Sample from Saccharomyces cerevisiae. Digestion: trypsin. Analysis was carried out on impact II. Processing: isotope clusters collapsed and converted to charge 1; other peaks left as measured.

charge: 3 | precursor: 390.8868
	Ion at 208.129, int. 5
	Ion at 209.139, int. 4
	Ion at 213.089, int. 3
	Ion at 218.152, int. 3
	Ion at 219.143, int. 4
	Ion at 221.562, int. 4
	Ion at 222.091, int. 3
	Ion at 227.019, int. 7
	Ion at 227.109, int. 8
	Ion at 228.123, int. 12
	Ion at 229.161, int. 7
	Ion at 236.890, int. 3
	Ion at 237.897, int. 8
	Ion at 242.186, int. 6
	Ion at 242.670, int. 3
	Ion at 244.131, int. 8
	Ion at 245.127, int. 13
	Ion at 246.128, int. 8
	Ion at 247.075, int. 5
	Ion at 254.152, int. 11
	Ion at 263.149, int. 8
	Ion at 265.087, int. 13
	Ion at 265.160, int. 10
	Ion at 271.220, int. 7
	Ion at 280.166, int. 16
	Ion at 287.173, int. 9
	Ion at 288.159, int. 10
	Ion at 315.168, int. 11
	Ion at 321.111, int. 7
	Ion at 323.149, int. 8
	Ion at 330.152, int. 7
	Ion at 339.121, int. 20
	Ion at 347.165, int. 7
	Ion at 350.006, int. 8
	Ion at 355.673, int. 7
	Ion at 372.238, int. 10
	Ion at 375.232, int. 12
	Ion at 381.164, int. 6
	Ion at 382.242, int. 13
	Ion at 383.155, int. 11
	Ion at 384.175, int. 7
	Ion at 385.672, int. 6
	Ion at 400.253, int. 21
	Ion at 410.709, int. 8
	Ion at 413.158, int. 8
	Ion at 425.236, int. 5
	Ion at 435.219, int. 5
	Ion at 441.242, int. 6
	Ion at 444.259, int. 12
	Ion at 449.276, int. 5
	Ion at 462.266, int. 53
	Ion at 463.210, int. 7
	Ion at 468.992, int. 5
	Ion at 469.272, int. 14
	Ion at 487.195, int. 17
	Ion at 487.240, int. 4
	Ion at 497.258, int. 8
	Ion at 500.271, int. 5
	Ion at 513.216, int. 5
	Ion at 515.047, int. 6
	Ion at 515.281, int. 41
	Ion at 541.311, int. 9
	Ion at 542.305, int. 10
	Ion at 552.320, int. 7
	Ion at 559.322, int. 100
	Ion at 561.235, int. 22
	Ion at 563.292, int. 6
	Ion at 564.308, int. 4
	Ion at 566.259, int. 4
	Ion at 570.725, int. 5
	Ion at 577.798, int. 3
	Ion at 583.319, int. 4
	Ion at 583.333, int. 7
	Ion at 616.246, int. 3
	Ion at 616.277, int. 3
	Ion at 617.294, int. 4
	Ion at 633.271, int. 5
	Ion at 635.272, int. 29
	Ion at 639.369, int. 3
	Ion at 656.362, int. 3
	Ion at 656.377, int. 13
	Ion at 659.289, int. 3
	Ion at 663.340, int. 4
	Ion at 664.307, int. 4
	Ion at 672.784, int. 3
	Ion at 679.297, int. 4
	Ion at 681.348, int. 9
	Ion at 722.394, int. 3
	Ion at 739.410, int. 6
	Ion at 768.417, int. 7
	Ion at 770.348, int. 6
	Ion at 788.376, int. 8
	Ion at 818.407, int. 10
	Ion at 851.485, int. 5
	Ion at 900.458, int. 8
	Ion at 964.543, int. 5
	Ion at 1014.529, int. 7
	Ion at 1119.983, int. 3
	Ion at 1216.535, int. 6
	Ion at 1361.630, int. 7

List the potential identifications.
  KASLDPPSISR, 99%

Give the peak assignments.
559.322  y5
462.266  y4
515.281  b5
400.253  b4
280.166  y5 2+
245.127  y2-NH3
382.242  b4-H2O
656.377  y6
375.232  y3
444.259  y4-H2O
541.311  y5-H2O
287.173  b3